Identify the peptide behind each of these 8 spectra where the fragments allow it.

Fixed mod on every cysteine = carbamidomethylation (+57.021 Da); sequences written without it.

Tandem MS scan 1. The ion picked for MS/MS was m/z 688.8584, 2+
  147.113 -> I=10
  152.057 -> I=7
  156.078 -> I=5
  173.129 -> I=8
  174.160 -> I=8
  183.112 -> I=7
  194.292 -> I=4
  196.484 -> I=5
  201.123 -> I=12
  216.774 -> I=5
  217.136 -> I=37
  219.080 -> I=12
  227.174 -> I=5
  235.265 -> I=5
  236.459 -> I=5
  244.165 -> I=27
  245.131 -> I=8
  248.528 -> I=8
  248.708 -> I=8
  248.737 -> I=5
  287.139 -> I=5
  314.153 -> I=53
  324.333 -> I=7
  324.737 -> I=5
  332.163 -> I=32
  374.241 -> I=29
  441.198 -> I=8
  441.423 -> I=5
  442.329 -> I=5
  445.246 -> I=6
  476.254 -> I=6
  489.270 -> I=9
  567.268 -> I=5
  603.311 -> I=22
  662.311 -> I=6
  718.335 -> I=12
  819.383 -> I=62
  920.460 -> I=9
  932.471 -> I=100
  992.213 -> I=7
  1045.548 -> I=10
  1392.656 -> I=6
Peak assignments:
314.153 b3-18
332.163 b3
445.246 b4
932.471 b8
1045.548 y9
Assignment: SPFLWMAVQQVA
Confidence: 70%
Not ruled out: none found

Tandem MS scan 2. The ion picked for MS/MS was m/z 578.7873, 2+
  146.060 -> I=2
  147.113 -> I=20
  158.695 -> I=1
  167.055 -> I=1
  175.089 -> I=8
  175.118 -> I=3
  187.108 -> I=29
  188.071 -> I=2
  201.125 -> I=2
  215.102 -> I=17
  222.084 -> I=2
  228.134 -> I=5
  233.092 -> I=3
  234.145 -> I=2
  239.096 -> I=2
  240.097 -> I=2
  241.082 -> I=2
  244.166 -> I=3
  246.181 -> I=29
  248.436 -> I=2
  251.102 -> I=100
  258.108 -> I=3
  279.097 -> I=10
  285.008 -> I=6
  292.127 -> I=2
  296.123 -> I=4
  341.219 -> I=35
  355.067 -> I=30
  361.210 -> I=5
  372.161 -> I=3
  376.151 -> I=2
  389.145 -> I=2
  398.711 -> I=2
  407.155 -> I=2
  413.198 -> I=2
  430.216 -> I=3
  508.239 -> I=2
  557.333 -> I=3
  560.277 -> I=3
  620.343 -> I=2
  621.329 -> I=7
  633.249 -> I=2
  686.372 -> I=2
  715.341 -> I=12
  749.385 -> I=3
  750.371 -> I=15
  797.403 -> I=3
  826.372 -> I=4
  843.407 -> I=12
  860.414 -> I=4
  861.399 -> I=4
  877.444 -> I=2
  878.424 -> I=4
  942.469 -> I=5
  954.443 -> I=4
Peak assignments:
147.113 y1
187.108 a2
215.102 b2
244.166 y2
341.219 y3
389.145 int(QEM)
413.198 y7-18^2
715.341 y6
826.372 y7-17
843.407 y7
942.469 y8
Assignment: DVVQEMNPPK
Confidence: 99%
Not ruled out: none found
Formula: C49H81N13O17S
Error: +0.6 ppm
Share of listed intensity explained: 32%
Backbone bonds with an ion: 6 of 9
From protein: Myosin-2 (myo-2, P12845)
Protein positions: 70-79

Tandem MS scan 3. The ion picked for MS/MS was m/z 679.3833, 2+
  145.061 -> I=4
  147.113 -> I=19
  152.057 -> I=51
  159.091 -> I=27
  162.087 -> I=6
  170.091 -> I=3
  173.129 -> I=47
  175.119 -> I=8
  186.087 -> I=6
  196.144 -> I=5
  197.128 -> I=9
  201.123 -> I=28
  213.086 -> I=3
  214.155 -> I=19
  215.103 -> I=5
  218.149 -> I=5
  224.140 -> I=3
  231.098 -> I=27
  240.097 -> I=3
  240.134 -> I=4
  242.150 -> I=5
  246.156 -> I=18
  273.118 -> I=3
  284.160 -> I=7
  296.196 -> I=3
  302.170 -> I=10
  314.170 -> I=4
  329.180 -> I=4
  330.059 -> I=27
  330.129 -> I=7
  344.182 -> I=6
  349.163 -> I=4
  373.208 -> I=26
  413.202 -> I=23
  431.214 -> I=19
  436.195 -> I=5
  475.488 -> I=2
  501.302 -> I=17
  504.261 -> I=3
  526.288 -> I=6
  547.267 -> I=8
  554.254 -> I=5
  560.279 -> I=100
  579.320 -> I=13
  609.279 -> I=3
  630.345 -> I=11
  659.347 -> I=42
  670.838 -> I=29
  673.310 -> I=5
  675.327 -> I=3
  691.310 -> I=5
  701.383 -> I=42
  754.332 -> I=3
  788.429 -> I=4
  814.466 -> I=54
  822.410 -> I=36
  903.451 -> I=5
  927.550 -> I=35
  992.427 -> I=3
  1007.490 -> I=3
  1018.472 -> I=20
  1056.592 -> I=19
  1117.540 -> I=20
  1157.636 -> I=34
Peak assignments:
147.113 y1
173.129 a2
201.123 b2
213.086 int(TE-18)
231.098 int(TE)
284.160 b3-18
302.170 b3
314.170 int(LAE)
329.180 int(AEK)
344.182 int(LTE)
373.208 y3
413.202 b4-18
431.214 b4
501.302 y4
526.288 b5-18
579.320 y10^2
630.345 y5
701.383 y6
814.466 y7
927.550 y8
1056.592 y9
1157.636 y10
Assignment: SLTEILAEKPEK
Confidence: 99%
Not ruled out: none found
Formula: C60H104N14O21
Error: +1.5 ppm
Share of listed intensity explained: 46%
Backbone bonds with an ion: 9 of 11
From protein: Pumilio domain-containing protein 12 (puf-12, Q09622)
Protein positions: 402-413

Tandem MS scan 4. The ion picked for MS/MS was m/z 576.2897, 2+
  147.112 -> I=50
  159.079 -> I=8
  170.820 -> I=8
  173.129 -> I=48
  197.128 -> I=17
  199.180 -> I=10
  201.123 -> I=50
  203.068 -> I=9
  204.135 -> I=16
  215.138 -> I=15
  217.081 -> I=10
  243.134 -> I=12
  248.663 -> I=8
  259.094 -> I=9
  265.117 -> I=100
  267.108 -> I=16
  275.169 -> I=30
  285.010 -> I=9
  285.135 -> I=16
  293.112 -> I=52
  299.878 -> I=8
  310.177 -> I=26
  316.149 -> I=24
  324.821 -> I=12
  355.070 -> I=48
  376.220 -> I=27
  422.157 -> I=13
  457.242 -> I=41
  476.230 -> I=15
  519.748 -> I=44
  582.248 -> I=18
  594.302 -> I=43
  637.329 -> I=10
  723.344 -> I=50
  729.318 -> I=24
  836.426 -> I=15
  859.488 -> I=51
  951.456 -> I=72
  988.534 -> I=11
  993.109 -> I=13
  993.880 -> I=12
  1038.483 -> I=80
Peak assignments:
147.112 y1
173.129 a2
201.123 b2
203.068 int(SD)
215.138 int(IE-28)
243.134 int(IE)
267.108 int(EH)
285.135 int(HF)
310.177 y2
316.149 b3
457.242 y3
476.230 y7^2
519.748 y8^2
594.302 y4
723.344 y5
836.426 y6
951.456 y7
1038.483 y8
Assignment: LSDIEHFYK
Confidence: 99%
Not ruled out: none found
Formula: C54H78N12O16
Error: -0.9 ppm
Share of listed intensity explained: 54%
Backbone bonds with an ion: 8 of 8
From protein: Protein SDA1 homolog (pro-3, Q9NEU2)
Protein positions: 710-718

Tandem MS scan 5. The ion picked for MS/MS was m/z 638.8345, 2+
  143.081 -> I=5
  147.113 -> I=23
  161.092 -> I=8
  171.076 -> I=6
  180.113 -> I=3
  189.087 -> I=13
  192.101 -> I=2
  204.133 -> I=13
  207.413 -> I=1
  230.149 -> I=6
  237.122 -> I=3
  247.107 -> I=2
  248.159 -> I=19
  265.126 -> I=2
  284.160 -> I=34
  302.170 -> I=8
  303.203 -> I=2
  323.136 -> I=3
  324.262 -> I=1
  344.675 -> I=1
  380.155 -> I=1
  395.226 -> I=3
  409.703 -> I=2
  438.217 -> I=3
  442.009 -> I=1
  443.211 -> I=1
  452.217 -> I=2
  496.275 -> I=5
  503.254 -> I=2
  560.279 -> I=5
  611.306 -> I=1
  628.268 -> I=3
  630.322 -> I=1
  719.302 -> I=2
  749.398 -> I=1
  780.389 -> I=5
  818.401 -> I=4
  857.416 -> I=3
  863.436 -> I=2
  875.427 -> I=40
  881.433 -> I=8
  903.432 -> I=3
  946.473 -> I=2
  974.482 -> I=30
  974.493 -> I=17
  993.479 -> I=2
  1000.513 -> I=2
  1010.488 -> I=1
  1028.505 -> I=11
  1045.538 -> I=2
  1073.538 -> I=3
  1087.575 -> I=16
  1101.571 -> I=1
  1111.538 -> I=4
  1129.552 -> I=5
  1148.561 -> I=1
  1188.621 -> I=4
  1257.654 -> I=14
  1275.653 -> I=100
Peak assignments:
147.113 y1
204.133 y2
303.203 y3
443.211 b8-18^2
452.217 b8^2
630.322 prec-17^2
719.302 b6
903.432 b8
946.473 a9
974.482 b9
1045.538 a10
1073.538 b10
Assignment: GFRNEDLAAVGK
Confidence: 90%
Not ruled out: none found
Formula: C55H89N17O18
Error: -2.1 ppm
Share of listed intensity explained: 18%
Backbone bonds with an ion: 5 of 11
From protein: rRNA biogenesis protein RRP5 (let-716, Q18038)
Protein positions: 1404-1415

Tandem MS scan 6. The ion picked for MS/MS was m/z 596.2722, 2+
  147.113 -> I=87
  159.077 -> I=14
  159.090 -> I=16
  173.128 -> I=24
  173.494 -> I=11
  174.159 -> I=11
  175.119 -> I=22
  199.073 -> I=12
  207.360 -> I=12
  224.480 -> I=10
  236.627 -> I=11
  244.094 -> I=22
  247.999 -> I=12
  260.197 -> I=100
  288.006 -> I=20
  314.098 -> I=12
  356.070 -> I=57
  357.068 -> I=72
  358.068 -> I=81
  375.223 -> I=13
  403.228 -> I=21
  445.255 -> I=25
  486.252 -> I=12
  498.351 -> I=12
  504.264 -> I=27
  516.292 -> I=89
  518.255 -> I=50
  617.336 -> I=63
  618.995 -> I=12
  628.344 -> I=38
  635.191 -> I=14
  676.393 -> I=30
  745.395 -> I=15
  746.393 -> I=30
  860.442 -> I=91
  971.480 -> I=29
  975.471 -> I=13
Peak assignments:
147.113 y1
199.073 b2-18
260.197 y2
314.098 b3-18
375.223 y3
486.252 y4-18
504.264 y4
746.393 y6
860.442 y7
975.471 y8
Assignment: [+42.0106]-SSDNEIEDLK
Confidence: 99%
Not ruled out: none found
Formula: C48H78N12O23
Error: -0.4 ppm
Share of listed intensity explained: 33%
Backbone bonds with an ion: 7 of 9
From protein: Translation initiation factor eIF2B subunit beta (eif-2bbeta, Q9XWD5)
Protein positions: 2-11

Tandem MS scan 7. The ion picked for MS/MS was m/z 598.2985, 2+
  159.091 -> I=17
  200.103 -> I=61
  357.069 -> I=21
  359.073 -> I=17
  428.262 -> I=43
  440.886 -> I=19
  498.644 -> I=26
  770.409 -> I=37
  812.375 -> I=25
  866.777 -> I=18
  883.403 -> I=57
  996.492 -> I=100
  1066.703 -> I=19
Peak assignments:
200.103 b2
812.375 y6
883.403 y7
996.492 y8
Assignment: AQLASQYMQR
Confidence: 90%
Not ruled out: none found
Formula: C50H82N16O16S
Error: +0.8 ppm
Share of listed intensity explained: 53%
Backbone bonds with an ion: 3 of 9

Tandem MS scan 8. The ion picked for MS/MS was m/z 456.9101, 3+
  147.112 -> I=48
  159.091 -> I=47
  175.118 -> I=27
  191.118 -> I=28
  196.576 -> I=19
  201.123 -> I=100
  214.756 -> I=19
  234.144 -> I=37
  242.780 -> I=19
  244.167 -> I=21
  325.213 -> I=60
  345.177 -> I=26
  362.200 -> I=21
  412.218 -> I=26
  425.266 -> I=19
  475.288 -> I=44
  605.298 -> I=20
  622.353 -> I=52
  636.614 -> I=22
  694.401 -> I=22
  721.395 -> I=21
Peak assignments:
147.112 y1
234.144 y2
345.177 y3-17
362.200 y3
475.288 y4
605.298 b5
622.353 y5
Assignment: KVDDFAAFIQSK
Confidence: 99%
Not ruled out: none found
Formula: C63H97N15O19
Error: -0.0 ppm
Share of listed intensity explained: 35%
Backbone bonds with an ion: 6 of 11
From protein: DNA polymerase V (CELE_K04C2.2, Q21210)
Protein positions: 322-333

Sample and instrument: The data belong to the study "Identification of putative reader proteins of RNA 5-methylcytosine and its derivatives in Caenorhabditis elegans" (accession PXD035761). The sample material stems from Caenorhabditis elegans. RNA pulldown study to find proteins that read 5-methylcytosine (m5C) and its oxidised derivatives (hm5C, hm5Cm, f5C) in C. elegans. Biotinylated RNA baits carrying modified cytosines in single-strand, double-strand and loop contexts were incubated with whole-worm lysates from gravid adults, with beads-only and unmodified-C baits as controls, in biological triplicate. The sample was digested using trypsin. The mass spectrometer was Q Exactive. Fragment m/z values are singly charged equivalents where a charge could be assigned, and as recorded otherwise.